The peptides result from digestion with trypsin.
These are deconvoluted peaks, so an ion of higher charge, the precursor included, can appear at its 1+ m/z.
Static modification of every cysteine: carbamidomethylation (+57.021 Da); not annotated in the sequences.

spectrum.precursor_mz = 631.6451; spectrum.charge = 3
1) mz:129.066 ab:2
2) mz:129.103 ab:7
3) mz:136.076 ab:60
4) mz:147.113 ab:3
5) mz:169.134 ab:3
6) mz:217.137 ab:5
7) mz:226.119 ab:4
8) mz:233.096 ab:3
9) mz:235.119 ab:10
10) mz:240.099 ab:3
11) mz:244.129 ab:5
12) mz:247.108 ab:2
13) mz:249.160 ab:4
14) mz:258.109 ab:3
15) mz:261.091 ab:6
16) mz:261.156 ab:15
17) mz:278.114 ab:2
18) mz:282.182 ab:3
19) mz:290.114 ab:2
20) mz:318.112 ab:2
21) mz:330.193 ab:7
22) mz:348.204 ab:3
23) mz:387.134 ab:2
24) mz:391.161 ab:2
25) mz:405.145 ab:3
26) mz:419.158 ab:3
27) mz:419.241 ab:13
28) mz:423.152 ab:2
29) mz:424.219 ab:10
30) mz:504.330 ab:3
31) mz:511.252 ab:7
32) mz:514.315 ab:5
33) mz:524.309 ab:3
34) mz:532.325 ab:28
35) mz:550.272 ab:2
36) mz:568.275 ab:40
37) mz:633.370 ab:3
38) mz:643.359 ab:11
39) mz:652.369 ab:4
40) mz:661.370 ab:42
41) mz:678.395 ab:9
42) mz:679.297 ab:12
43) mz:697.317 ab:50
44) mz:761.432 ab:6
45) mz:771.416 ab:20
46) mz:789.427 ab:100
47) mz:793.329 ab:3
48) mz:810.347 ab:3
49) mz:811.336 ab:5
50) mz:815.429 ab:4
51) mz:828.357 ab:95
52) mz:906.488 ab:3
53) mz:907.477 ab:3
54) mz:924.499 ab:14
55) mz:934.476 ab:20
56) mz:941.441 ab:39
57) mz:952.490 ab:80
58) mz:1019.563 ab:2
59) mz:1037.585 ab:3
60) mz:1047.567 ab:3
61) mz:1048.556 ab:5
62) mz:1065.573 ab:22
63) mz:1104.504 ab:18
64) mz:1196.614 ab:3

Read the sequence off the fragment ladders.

The precursor ion at m/z 631.6451 carries charge 3+, so its neutral mass is 1891.913 Da.

The y series goes from the C-terminus, and its starting value is water plus a proton (19.018):
y1 147.113: +128.095 = K
y2 261.156: +114.043 = N
y3 424.219: +163.063 = Y
y4 511.252: +87.033 = S
y5 568.275: +57.023 = G
y6 697.317: +129.042 = E
y7 828.357: +131.040 = M
y8 941.441: +113.084 = L/I
y9 1104.504: +163.063 = Y
Mass difference, last y ion to MH+: 788.42 = an open gap

Here is the b series, read from the N-terminus and starting from a proton (1.007):
b2 235.119: +234.112 = possibly A + Y, or F + S, or H + P
b3 348.204: +113.085 = L/I
b4 419.241: +71.037 = A
b5 532.325: +113.084 = L/I
b6 661.370: +129.045 = E
b7 789.427: +128.057 = Q
b8 952.490: +163.063 = Y
b9 1065.573: +113.083 = L/I
b10 1196.614: +131.041 = M

Combined: [gap 234.112]LALEQYLMEGSYNK. These steps give only the mass of each gap. L stands for leucine or isoleucine, which have the same mass.

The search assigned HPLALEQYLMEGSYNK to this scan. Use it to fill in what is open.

HP weighs 234.112, for the gap of 234.112.
Total: 1891.914 Da calculated, 1891.913 Da from the precursor.

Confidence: almost certain
Ion assignments:
m/z 147.11: y1+
m/z 261.16: y2+
m/z 424.22: y3+
m/z 511.25: y4+
m/z 568.28: y5+
m/z 697.32: y6+
m/z 828.36: y7+
m/z 941.44: y8+
m/z 1104.50: y9+
m/z 235.12: b2+
m/z 348.20: b3+
m/z 419.24: b4+
m/z 532.33: b5+
m/z 661.37: b6+
m/z 789.43: b7+
m/z 952.49: b8+
m/z 1065.57: b9+
m/z 1196.61: b10+
m/z 129.10: y1-H2O+
m/z 244.13: y2-NH3+
m/z 810.35: y7-H2O+
m/z 811.34: y7-NH3+
m/z 330.19: b3-H2O+
m/z 514.32: b5-H2O+
m/z 643.36: b6-H2O+
m/z 771.42: b7-H2O+
m/z 934.48: b8-H2O+
m/z 1047.57: b9-H2O+
m/z 1048.56: b9-NH3+
m/z 504.33: a5+
m/z 633.37: a6+
m/z 761.43: a7+
m/z 924.50: a8+
m/z 1037.59: a9+
m/z 233.10: internal ME-CO
m/z 240.10: internal EQ-H2O
m/z 258.11: internal EQ
m/z 261.09: internal ME
m/z 278.11: internal YN
m/z 282.18: internal PLA
m/z 318.11: internal MEG
m/z 405.15: internal MEGS
m/z 524.31: internal PLALE
m/z 652.37: internal PLALEQ
m/z 136.08: imm(Y)